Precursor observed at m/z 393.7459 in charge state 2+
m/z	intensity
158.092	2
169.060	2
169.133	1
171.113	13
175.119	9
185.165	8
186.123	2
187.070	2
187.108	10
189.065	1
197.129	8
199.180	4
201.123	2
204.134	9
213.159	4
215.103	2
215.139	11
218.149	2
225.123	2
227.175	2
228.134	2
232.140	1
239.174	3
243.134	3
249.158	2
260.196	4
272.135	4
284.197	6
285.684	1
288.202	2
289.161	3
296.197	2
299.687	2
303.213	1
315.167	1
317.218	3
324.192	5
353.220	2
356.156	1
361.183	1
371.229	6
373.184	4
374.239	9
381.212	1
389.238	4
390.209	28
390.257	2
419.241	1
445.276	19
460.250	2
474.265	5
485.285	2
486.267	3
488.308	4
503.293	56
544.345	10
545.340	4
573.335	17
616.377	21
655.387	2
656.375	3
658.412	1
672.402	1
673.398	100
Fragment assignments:
- y1-NH3, 158.092
- b2, 171.113
- y1, 175.119
- int. LT-H2O, 197.129
- int. IL-CO, 199.180
- int. LT, 215.139
- int. IL, 227.175
- y2-NH3, 272.135
- b3, 284.197
- y2, 289.161
- y5-H2O++, 299.687
- y3-NH3, 373.184
- y3, 390.209
- y4-H2O, 485.285
- y4-NH3, 486.267
- y4, 503.293
- y5, 616.377
- y6-H2O, 655.387
- y6-NH3, 656.375
- y6, 673.398
Peptide call: IGILTNR
Certainty: near certain
Molecular formula: C34H63N11O10
Precursor error: +1.7 ppm
Cleavages seen: 6 of 6
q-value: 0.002
Organism: Aquifex aeolicus
Termini: one end was not made by the enzyme

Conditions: Sample: Aquifex aeolicus. The sample: strain: VF5; material: cells; medium: SME mineral medium with thiosulfate under H2/CO2; time: late exponential phase; extract: total protein extract (5% SDS), S-Trap digestion. Proteolytic enzyme: trypsin. The measurements used Q Exactive as the mass spectrometer and HCD for fragmentation.